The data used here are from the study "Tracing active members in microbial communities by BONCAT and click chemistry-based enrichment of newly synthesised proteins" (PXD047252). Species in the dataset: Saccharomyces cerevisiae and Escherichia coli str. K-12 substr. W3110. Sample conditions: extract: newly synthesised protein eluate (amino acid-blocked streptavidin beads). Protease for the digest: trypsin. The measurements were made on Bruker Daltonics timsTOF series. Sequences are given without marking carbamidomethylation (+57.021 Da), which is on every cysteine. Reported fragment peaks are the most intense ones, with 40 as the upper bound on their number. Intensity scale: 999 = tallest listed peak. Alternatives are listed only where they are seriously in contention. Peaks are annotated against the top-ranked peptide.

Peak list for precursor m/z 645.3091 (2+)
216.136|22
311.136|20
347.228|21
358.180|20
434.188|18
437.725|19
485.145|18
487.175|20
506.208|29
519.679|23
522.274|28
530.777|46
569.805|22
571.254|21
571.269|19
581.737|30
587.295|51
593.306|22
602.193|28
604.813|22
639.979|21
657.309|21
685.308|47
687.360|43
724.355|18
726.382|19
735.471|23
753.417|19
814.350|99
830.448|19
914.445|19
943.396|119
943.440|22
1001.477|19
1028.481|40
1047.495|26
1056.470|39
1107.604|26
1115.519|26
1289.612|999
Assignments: {"y(3) +LSK": 347.23, "y(9)++": 530.78, "b(6)": 685.31, "b(7) +E": 814.35, "b(8) +E": 943.40, "b(9) +L": 1056.47, "y(2)-H2O": 216.14, "y(5)-H2O": 587.30, "a(3)": 358.18, "a(6)": 657.31, "a(9)": 1028.48, "prec": 1289.61}
Candidate: NDRPMAEELSK (99%)
PTMs: none | Chemical formula: C52H88N16O20S | Calculated monoisotopic mass: 1288.6082 Da | Intensity explained: 70% | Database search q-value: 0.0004 | Protein's organism: Escherichia coli